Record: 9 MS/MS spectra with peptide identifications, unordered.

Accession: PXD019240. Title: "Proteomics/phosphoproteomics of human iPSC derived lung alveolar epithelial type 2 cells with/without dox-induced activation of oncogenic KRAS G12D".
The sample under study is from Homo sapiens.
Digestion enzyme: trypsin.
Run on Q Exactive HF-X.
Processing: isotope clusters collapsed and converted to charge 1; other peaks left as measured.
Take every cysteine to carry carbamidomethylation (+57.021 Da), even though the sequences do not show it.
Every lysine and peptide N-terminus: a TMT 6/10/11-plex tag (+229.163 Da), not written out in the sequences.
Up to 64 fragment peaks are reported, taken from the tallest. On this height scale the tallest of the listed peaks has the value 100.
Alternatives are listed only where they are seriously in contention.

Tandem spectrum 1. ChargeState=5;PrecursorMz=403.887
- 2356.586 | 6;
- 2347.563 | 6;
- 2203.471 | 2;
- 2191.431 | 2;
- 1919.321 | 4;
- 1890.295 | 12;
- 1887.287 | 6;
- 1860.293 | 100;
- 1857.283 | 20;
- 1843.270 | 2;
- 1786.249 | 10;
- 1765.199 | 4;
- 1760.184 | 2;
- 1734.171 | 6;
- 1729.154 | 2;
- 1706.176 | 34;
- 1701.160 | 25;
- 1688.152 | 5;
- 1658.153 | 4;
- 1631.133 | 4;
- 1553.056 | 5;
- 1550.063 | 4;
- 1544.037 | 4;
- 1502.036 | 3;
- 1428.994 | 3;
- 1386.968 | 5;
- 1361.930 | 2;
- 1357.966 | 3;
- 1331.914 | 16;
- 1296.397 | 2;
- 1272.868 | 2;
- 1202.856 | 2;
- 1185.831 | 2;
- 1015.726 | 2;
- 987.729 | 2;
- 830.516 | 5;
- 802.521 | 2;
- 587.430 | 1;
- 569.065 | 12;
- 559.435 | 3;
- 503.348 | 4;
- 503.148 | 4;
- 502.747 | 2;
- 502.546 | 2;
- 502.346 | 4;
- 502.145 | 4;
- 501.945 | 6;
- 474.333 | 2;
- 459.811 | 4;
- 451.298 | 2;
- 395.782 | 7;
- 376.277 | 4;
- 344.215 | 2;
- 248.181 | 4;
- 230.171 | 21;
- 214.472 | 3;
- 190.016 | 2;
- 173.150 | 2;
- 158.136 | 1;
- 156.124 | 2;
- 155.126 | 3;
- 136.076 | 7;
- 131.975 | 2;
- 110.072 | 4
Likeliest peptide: KAKVAKPK
Posterior probability: 0.90
Share of listed intensity explained: 10% | Cleavages seen: 5 of 7
Fragment matches:
- 376.277: y1
- 1357.966: y6
- 1428.994: y7
- 587.430: b1
- 1015.726: b3
- 1185.831: b5
- 559.435: a1
- 987.729: a3
- 230.171: tag ion

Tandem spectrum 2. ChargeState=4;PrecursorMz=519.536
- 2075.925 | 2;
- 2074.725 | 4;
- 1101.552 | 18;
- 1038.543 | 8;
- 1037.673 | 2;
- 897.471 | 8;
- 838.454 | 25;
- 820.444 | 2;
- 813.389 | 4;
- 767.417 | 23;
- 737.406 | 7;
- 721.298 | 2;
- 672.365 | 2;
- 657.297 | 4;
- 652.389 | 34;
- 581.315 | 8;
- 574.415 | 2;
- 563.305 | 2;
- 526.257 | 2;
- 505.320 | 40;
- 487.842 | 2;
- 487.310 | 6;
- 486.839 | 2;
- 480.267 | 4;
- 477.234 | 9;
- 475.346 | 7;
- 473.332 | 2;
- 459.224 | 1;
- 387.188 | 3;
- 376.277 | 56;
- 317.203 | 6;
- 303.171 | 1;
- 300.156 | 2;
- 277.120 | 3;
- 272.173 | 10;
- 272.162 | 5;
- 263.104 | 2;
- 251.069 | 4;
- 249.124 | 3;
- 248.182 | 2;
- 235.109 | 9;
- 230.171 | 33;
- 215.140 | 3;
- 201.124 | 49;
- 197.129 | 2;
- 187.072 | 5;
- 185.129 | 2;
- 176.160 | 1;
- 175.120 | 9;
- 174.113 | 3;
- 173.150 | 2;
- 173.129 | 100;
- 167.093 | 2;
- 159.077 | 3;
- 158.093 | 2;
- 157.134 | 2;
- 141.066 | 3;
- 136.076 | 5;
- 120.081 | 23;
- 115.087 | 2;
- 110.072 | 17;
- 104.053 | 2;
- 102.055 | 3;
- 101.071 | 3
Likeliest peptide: GGRGDVGSADIQDLEK
Posterior probability: 0.90
Share of listed intensity explained: 28% | Cleavages seen: 4 of 15
Fragment matches:
- 376.277: y1
- 505.320: y2
- 672.365: b5
- 1101.552: b10
- 487.310: y2-H2O
- 897.471: b8-H2O
- 300.156: int ADI
- 387.188: int SADI
- 101.071: imm Q
- 102.055: imm E
- 230.171: tag ion

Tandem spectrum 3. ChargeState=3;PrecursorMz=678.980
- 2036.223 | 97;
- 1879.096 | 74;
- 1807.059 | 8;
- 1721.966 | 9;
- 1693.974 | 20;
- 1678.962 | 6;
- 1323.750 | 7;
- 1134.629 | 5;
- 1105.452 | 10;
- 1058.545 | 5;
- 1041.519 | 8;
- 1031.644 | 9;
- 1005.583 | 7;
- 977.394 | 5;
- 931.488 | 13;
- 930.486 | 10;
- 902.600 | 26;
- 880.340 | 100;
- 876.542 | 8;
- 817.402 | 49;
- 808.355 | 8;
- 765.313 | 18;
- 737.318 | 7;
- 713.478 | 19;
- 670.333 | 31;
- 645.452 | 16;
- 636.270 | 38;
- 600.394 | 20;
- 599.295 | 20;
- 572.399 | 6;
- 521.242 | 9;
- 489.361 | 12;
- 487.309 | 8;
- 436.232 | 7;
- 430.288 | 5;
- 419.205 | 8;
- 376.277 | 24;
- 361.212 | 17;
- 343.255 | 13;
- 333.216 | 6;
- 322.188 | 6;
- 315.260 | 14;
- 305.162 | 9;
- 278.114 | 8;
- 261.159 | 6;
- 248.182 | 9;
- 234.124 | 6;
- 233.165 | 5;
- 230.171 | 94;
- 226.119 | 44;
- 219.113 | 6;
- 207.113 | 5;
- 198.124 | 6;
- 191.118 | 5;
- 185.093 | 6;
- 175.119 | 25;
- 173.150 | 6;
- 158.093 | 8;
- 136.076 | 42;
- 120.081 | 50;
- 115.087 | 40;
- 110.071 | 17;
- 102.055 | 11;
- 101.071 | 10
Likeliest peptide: MCDEDPQLFAYNFR
Posterior probability: 0.99
Share of listed intensity explained: 57% | Cleavages seen: 13 of 13
Fragment matches:
- 175.119: y1
- 322.188: y2
- 436.232: y3
- 599.295: y4
- 670.333: y5
- 817.402: y6
- 930.486: y7
- 1058.545: y8
- 361.212: b1
- 521.242: b2
- 636.270: b3
- 765.313: b4
- 880.340: b5
- 977.394: b6
- 1105.452: b7
- 158.093: y1-NH3
- 305.162: y2-NH3
- 419.205: y3-NH3
- 1041.519: y8-NH3
- 333.216: a1
- 737.318: a4
- 191.118: int FA-CO
- 198.124: int PQ-CO
- 219.113: int FA
- 226.119: int PQ
- 233.165: int LF-CO
- 261.159: int LF
- 278.114: int YN
- 101.071: imm Q
- 102.055: imm E
- 120.081: imm F
- 136.076: imm Y
- 230.171: tag ion

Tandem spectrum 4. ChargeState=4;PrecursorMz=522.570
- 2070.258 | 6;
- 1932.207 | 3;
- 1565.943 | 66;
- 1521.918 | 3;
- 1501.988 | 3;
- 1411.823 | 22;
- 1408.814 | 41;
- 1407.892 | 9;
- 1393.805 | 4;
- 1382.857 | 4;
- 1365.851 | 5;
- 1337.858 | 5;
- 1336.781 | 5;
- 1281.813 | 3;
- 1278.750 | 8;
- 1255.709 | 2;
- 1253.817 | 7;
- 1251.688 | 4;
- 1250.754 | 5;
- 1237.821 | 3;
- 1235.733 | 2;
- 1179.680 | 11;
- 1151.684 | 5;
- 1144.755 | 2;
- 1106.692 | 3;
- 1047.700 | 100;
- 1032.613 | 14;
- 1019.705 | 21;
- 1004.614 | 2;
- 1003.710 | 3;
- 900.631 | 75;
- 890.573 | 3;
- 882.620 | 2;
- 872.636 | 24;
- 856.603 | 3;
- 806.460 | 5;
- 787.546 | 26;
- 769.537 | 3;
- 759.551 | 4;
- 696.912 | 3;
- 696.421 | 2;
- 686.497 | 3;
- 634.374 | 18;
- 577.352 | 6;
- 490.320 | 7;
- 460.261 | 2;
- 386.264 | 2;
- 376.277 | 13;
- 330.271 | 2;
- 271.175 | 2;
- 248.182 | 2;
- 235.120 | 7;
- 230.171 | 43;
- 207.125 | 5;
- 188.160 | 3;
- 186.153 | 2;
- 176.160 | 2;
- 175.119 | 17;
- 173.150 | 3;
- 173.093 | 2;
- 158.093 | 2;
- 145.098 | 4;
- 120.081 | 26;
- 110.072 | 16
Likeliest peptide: VKTIFPHTAGSNK
Posterior probability: 0.99
Share of listed intensity explained: 60% | Cleavages seen: 11 of 12
Fragment matches:
- 376.277: y1
- 490.320: y2
- 577.352: y3
- 634.374: y4
- 806.460: y6
- 686.497: b2
- 787.546: b3
- 900.631: b4
- 1047.700: b5
- 1144.755: b6
- 1281.813: b7
- 1382.857: b8
- 769.537: b3-H2O
- 882.620: b4-H2O
- 759.551: a3
- 872.636: a4
- 1019.705: a5
- 1253.817: a7
- 145.098: int TA-CO
- 173.093: int TA
- 207.125: int PH-CO
- 235.120: int PH
- 110.072: imm H
- 120.081: imm F
- 230.171: tag ion

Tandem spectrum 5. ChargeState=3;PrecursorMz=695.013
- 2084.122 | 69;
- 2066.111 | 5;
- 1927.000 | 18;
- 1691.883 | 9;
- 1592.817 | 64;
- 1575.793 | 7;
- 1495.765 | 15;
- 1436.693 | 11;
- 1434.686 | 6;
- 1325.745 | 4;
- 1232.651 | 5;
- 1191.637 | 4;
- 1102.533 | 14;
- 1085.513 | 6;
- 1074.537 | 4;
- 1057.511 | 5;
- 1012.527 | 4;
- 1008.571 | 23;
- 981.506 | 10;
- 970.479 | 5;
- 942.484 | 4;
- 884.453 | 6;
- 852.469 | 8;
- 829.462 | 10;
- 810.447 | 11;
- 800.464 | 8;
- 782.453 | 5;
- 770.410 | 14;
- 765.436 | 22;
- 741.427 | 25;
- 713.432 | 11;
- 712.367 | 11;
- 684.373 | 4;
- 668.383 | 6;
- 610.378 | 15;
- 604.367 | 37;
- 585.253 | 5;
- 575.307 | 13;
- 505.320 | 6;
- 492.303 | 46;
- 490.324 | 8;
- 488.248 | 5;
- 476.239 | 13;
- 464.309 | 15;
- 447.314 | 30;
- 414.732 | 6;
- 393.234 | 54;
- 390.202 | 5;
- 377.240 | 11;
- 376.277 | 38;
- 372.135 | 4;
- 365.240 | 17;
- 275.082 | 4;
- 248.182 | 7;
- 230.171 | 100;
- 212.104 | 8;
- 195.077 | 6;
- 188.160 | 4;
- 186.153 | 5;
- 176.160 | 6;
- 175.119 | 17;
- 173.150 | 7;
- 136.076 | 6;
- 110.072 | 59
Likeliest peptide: FINHSCNPNCYAK
Posterior probability: 0.99
Share of listed intensity explained: 42% | Cleavages seen: 11 of 12
Fragment matches:
- 376.277: y1
- 447.314: y2
- 610.378: y3
- 770.410: y4
- 884.453: y5
- 981.506: y6
- 377.240: b1
- 490.324: b2
- 604.367: b3
- 741.427: b4
- 414.732: b5^2
- 1102.533: b7
- 810.447: b5-H2O
- 970.479: b6-H2O
- 1085.513: b7-NH3
- 713.432: a4
- 1074.537: a7
- 372.135: int CNP
- 110.072: imm H
- 136.076: imm Y
- 230.171: tag ion

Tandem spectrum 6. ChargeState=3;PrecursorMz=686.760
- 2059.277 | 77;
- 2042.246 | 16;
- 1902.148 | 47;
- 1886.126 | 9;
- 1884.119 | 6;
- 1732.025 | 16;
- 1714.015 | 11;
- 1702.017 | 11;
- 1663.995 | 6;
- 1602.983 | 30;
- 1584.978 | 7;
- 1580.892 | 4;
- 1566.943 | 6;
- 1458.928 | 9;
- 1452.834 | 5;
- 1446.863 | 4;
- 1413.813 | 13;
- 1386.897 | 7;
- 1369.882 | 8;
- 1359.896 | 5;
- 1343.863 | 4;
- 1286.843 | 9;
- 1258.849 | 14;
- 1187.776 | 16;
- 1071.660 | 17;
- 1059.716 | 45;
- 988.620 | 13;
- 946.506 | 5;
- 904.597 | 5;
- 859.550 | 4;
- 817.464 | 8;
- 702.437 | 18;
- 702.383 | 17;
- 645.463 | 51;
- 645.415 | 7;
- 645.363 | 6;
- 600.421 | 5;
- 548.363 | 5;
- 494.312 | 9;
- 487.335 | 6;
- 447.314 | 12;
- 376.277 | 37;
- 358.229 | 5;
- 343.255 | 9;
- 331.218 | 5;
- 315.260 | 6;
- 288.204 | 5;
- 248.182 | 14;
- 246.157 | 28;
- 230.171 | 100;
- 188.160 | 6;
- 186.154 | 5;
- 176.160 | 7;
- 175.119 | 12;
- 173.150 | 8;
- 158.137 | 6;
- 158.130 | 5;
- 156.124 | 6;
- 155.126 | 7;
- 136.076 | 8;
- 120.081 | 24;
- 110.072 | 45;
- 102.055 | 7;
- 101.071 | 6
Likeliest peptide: QKLQDLNDLRK
Posterior probability: 0.90
Share of listed intensity explained: 26% | Cleavages seen: 4 of 10
Fragment matches:
- 376.277: y1
- 645.463: y3
- 494.312: y6^2
- 358.229: b1
- 1071.660: b5
- 1413.813: b8
- 101.071: imm Q
- 230.171: tag ion

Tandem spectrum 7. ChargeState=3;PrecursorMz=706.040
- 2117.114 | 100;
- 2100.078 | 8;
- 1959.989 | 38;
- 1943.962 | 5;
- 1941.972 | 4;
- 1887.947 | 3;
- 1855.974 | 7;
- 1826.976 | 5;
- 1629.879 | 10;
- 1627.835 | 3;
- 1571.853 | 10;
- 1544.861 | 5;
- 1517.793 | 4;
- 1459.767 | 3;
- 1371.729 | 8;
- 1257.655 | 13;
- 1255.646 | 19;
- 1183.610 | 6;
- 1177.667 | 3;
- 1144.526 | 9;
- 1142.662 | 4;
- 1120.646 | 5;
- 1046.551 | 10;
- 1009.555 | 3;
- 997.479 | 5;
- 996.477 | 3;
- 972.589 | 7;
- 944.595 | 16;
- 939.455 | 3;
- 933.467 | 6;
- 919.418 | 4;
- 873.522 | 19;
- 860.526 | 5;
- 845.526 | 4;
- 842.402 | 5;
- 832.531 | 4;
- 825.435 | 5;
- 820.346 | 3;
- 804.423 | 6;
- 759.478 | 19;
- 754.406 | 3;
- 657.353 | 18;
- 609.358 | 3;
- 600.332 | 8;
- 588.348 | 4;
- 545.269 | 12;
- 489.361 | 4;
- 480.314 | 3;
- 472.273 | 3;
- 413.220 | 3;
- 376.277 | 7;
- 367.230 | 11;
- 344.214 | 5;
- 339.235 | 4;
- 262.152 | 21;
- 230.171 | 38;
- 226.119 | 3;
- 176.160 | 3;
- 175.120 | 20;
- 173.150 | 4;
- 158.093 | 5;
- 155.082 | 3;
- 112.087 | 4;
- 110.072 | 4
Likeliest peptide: NQQGPPLRGPPAEGPESR
Posterior probability: 0.99
Share of listed intensity explained: 29% | Cleavages seen: 11 of 17
Fragment matches:
- 175.120: y1
- 262.152: y2
- 545.269: y5
- 842.402: y8
- 939.455: y9
- 996.477: y10
- 1459.767: y14
- 344.214: b1
- 472.273: b2
- 600.332: b3
- 657.353: b4
- 754.406: b5
- 1120.646: b8
- 1177.667: b9
- 1571.853: b13
- 158.093: y1-NH3
- 1627.835: y16-NH3
- 112.087: imm R-NH3
- 230.171: tag ion

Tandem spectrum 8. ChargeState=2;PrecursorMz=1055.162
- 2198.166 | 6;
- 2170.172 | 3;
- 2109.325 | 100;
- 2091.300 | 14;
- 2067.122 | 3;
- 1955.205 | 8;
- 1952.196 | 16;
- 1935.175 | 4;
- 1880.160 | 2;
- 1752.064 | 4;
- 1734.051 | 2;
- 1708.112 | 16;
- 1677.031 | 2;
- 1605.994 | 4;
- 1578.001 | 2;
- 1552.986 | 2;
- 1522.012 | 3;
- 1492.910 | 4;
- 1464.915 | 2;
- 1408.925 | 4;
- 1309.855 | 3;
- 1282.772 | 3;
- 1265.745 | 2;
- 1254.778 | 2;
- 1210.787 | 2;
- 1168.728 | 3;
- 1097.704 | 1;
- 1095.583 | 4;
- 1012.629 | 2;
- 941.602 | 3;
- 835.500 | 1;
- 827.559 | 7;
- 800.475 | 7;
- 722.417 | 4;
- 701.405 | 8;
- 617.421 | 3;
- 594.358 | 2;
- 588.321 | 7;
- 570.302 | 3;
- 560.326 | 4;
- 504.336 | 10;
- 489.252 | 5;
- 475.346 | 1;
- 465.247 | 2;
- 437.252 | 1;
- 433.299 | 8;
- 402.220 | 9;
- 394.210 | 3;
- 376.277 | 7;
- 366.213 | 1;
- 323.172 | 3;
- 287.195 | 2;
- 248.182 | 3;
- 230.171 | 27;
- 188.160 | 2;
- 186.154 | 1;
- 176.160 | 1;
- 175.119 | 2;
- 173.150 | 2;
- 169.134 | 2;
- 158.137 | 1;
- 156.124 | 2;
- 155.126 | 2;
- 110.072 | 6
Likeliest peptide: GDSVIVVLRNPLIAGK
Posterior probability: 0.99
Share of listed intensity explained: 70% | Cleavages seen: 14 of 15
Fragment matches:
- 376.277: y1
- 433.299: y2
- 504.336: y3
- 617.421: y4
- 827.559: y6
- 941.602: y7
- 1097.704: y8
- 1210.787: y9
- 1309.855: y10
- 1408.925: y11
- 1522.012: y12
- 1708.112: y14
- 287.195: b1
- 402.220: b2
- 489.252: b3
- 588.321: b4
- 701.405: b5
- 800.475: b6
- 1012.629: b8
- 1168.728: b9
- 1282.772: b10
- 1492.910: b12
- 1605.994: b13
- 1677.031: b14
- 1734.051: b15
- 1265.745: b10-NH3
- 560.326: a4
- 1254.778: a10
- 1464.915: a12
- 1578.001: a13
- 2109.325: parent
- 230.171: tag ion

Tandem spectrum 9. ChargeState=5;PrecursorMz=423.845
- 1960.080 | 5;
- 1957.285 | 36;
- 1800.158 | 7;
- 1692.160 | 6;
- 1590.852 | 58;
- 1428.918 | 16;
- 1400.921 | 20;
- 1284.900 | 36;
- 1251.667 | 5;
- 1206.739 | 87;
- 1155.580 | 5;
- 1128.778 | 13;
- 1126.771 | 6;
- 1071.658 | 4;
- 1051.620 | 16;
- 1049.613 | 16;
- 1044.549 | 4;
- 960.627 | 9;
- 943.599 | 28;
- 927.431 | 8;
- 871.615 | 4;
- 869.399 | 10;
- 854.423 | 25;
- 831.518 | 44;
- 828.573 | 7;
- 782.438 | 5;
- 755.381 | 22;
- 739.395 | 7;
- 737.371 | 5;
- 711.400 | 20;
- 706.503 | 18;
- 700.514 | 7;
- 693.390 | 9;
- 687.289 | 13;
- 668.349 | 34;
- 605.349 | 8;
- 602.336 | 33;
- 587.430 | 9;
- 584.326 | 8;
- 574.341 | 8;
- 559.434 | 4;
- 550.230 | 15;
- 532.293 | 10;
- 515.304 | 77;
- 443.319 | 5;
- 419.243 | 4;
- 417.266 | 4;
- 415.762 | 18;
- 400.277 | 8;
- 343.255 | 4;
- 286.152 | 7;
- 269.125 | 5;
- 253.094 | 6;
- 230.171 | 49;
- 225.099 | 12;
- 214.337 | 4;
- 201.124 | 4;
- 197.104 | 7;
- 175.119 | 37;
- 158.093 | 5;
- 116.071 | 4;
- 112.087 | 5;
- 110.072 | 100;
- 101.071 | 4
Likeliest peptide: KLQDQKHDMER
Posterior probability: 0.99
Share of listed intensity explained: 31% | Cleavages seen: 8 of 10
Fragment matches:
- 175.119: y1
- 550.230: y4
- 687.289: y5
- 1044.549: y6
- 587.430: b1
- 700.514: b2
- 828.573: b3
- 943.599: b4
- 1071.658: b5
- 1428.918: b6
- 158.093: y1-NH3
- 286.152: y2-H2O
- 1155.580: y7-NH3
- 559.434: a1
- 1400.921: a6
- 101.071: imm Q
- 110.072: imm H
- 112.087: imm R-NH3
- 230.171: tag ion